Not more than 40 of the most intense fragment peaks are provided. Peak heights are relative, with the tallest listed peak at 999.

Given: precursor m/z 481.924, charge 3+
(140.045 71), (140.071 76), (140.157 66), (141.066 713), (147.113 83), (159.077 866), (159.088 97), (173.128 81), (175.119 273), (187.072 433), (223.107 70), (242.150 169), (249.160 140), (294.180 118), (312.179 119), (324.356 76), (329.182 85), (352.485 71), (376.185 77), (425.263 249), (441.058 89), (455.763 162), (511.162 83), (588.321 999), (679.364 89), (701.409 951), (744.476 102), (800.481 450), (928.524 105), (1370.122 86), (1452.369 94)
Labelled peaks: 175.119 is y(1) +R, 312.179 is y(2) +H, 425.263 is y(3) +I, 588.321 is y(4) +Y, 701.409 is y(5) +L, 800.481 is y(6) +V, 928.524 is y(7) +Q, 187.072 is b(2) +GE, 159.077 is a(2), 242.150 is int(LQ), 329.182 is int(SLQ)
Candidates:
1. GEESLQVLYIHR	0.99
PTMs: none
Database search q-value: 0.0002
Source protein: FHA domain-containing protein (pmlr-1, P91125)
Position in protein: 173-184
Measured neutral mass: 1442.750 Da
Order taken from the database: G1-E2, E3-L5

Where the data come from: This one is from Caenorhabditis elegans. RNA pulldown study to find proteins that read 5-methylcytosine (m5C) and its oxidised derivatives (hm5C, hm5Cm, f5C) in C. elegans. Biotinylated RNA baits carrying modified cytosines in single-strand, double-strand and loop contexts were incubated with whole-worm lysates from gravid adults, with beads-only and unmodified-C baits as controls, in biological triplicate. Conditions of this sample: material: whole worm lysate, RNA bait pulldown; time: gravid adult; medium: NGM plates with E. coli HB101. enzyme=trypsin. Spectra from Q Exactive. Where isotope peaks gave a fragment's charge, it was converted to its singly charged m/z.